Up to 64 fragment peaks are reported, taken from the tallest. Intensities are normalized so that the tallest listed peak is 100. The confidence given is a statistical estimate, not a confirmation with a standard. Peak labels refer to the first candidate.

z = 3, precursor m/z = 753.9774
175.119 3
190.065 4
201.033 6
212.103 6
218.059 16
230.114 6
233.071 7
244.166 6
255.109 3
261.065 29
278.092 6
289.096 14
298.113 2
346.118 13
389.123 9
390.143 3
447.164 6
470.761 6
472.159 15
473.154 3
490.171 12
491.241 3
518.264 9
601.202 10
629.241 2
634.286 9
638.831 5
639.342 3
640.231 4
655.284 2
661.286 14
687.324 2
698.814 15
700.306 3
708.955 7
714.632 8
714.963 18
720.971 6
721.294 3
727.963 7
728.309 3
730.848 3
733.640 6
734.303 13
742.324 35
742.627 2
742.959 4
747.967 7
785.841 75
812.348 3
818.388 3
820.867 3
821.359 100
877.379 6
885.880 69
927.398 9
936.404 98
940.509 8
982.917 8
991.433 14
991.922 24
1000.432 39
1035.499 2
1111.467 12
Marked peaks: 175.119 = y(1) | 190.065 = int C(cam)G-CO | 212.103 = int QT-H2O | 218.059 = int C(cam)G | 230.114 = int QT | 233.071 = a(2) | 261.065 = b(2) | 289.096 = int C(cam)Q | 389.123 = b(3) | 390.143 = int C(cam)QT | 472.159 = b(4)-H2O | 490.171 = b(4) | 491.241 = y(4) | 601.202 = b(5)-H2O | 634.286 = y(10)++ | 698.814 = y(11)++ | 742.324 = y(12)++ | 747.967 = prec-H2O+++ | 785.841 = y(13)++ | 812.348 = y(14)-H2O++ | 821.359 = y(14)++ | 885.880 = y(15)++ | 927.398 = y(16)-H2O++ | 936.404 = y(16)++ | 991.433 = y(17)-H2O++ | 991.922 = y(17)-NH3++ | 1000.432 = y(17)++ | 1111.467 = y(9)
Best hit: (carb)-GC(cam)QTEASSERPFSC(cam)EVC(cam)GR - 99%
Modified residues: carbamylation on the N-terminus, carbamidomethylation on C2, carbamidomethylation on C14 and carbamidomethylation on C17
Calculated monoisotopic mass: 2258.9103 Da
Backbone bonds with an ion: 11 of 18
From protein: Zinc finger protein 646 (ZNF646, O15015)
Organism: Homo sapiens

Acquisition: Species: Homo sapiens. Sample details: strain: U2OS; treatment: untreated; time: 0 h; extract: His10-SUMO-2 conjugate purification (denaturing). Peptides were generated by digestion with trypsin. The method of fragmentation was HCD.